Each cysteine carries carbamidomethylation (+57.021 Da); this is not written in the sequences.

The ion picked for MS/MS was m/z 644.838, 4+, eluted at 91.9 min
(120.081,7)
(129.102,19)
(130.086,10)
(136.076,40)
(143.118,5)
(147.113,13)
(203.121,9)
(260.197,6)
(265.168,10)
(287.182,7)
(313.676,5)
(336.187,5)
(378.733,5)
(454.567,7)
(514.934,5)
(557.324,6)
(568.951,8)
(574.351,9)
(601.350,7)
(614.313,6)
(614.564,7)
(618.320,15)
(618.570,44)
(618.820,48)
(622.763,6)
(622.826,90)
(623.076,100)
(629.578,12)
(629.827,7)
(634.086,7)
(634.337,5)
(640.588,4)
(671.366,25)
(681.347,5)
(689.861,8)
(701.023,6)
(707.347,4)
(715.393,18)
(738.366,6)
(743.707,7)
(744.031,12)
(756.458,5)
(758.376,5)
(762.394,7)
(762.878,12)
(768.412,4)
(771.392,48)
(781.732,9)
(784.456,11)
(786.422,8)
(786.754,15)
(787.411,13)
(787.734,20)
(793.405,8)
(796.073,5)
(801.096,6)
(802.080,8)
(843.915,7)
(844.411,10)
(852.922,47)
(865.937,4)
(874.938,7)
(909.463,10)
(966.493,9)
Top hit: MVRTINLYYNNRTVQAIVELK with a calcium ion in place of two protons (+37.947 Da); the site is not settled
How sure: weak, 40%
Measured neutral mass: 2575.323 Da
Identified fragments: 147.11 -> y1, 260.20 -> y2, 793.41 -> y13++, 874.94 -> y14++, 601.35 -> b5, 715.39 -> b6, 129.10 -> y1-H2O, 130.09 -> y1-NH3, 865.94 -> y14-H2O++, 203.12 -> a2, 640.59 -> precursor-NH3++++, 136.08 -> immonium Y

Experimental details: Cleavage enzyme: trypsin. The fragmentation method was HCD, and the measurements were made on Orbitrap Exploris 480.